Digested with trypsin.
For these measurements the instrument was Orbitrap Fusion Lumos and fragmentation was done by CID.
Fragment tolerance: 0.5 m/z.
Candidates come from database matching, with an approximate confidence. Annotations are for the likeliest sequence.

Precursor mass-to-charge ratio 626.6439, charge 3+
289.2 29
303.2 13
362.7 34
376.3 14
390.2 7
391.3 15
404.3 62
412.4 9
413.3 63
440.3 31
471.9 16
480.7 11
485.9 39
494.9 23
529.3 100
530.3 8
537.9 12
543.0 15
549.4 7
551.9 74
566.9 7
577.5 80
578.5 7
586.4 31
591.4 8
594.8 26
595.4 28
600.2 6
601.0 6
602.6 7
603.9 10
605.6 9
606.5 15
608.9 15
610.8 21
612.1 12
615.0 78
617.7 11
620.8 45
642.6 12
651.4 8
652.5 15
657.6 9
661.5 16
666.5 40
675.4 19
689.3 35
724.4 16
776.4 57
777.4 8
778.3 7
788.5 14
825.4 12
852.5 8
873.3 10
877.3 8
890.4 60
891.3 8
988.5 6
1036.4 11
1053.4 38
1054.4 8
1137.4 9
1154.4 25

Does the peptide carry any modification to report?
Yes, it has a TMT 6/10/11-plex tag on the N-terminus and carbamidomethylation on C9.

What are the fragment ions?
303.2 -> y3 +GAR, 529.3 -> y5 +PE, 689.3 -> y6 +C[Carbamidomethyl], 890.4 -> y8 +NS, 1053.4 -> y9 +Y, 1154.4 -> y10 +T, 651.4 -> y11^2+ +F, 440.3 -> b2 +[TMT6plex]-PL, 577.5 -> b3 +H, 289.2 -> b3^2+, 724.4 -> b4 +F, 362.7 -> b4^2+, 825.4 -> b5 +T, 413.3 -> b5^2+, 988.5 -> b6 +Y, 494.9 -> b6^2+, 551.9 -> b7^2+ +N, 595.4 -> b8^2+ +S, 675.4 -> b9^2+ +C[Carbamidomethyl], 788.5 -> b11^2+ +PE, 852.5 -> b13^2+ +GA, 873.3 -> y8-NH3, 1036.4 -> y9-NH3, 1137.4 -> y10-NH3, 543.0 -> b7-H2O^2+, 586.4 -> b8-H2O^2+, 666.5 -> b9-H2O^2+, 412.4 -> a2, 549.4 -> a3, 776.4 -> y7 or y13^2+, 620.8 -> prec-H2O^3+, 530.3 -> y5 iso1, 578.5 -> b3 iso1, 891.3 -> y8 iso1, 1054.4 -> y9 iso1

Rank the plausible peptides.
1) [TMT6plex]-PLHFTYNSC[Carbamidomethyl]PEGAR: high

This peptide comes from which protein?
Ubiquitin-protein ligase E3C (UBE3C, Q15386), residues 244 to 257.